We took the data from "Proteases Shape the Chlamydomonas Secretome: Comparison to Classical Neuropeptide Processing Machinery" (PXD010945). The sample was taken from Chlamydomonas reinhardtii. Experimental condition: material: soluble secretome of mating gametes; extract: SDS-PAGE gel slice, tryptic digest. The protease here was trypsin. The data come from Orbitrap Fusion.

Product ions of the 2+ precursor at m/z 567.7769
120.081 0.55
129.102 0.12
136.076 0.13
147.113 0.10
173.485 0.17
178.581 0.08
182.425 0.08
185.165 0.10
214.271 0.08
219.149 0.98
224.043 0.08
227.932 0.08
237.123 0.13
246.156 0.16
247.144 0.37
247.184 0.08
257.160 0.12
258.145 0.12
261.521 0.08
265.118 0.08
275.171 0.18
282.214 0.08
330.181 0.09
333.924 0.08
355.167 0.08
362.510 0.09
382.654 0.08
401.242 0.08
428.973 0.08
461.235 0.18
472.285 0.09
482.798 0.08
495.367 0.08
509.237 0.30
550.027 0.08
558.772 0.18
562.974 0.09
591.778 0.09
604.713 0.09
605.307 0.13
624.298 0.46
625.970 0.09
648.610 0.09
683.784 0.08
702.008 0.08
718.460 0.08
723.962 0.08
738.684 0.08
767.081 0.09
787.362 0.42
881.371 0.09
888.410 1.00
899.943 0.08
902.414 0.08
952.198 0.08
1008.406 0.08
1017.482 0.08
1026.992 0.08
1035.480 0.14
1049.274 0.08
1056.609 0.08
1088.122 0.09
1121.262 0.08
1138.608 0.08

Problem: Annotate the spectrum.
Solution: 120.081 F immonium; 129.102 y1-H2O; 136.076 Y immonium; 147.113 y1; 219.149 a2; 237.123 TY-CO internal; 247.144 b2; 257.160 y2-H2O; 258.145 y2-NH3; 265.118 TY internal; 275.171 y2; 330.181 b3-H2O; 461.235 y4; 509.237 y8-H2O²⁺; 558.772 prec-H2O²⁺; 624.298 y5; 787.362 y6; 888.410 y7; 1035.480 y8

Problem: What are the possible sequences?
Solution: VFTYYGEQK
Probability: 99%

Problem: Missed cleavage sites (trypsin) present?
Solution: No missed cleavages.

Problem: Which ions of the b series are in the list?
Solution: b2.

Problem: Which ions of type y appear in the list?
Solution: y1, y2, y4, y5, y6, y7 and y8.